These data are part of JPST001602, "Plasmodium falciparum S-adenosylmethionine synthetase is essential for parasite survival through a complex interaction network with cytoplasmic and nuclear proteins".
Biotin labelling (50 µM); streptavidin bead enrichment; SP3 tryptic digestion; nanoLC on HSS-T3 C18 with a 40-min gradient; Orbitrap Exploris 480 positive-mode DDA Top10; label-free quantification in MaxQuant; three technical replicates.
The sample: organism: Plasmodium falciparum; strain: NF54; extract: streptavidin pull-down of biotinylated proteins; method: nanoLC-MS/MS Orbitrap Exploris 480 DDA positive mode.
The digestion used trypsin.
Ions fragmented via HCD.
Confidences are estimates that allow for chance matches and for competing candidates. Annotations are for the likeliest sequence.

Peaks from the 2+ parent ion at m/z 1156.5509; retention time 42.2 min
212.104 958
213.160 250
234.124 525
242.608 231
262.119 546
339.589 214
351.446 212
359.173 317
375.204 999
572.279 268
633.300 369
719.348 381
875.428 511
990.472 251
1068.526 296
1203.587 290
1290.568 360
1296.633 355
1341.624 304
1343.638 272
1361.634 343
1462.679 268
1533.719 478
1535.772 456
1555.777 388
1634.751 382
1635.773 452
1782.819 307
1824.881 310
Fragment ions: 572.279 y4, 719.348 y5, 875.428 y7, 990.472 y8, 1203.587 y10, 1361.634 y12, 1462.679 y13, 1533.719 y14, 1634.751 y15, 1343.638 y12-H2O, 359.173 int FPN
Proposed peptide: ATFPNFTATASNVDGVFDFYK - strong
Mods: none
Molecular formula: C108H150N24O33
Theoretical neutral mass: 2311.0797 Da
Precursor neutral mass: 2311.087 Da
Peptide ends: one end was not made by the enzyme